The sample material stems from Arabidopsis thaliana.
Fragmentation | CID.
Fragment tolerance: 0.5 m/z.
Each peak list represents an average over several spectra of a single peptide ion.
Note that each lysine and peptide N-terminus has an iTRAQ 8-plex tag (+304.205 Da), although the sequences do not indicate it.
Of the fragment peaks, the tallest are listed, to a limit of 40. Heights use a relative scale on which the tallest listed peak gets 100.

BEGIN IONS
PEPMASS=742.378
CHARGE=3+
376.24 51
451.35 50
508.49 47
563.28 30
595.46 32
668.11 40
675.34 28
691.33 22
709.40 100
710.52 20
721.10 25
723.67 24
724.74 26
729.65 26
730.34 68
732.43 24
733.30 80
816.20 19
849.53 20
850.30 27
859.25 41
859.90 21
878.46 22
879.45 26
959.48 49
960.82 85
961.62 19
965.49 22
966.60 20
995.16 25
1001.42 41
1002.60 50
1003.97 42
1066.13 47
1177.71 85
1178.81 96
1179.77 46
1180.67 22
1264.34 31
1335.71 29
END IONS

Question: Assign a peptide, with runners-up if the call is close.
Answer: APSEDFDLSSYNSGK, 0.99

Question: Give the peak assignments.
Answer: 376.24 b1 | 451.35 y1 | 508.49 y2 | 595.46 y3 | 691.33 y4-H2O | 709.40 y4 | 710.52 y4 isotope | 816.20 b12 2+ | 859.25 b13 2+ | 959.48 y6 | 1335.71 b10-H2O

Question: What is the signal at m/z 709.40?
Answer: The peak at m/z 709.40 belongs to y4, i.e. the last 4 residues (NSGK), charge 1+.

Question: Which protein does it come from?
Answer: Alpha-glucan phosphorylase 1 (PHS1, Q9LIB2), residues 318 to 332.

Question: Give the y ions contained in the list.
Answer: y1, y2, y3, y4 and y6.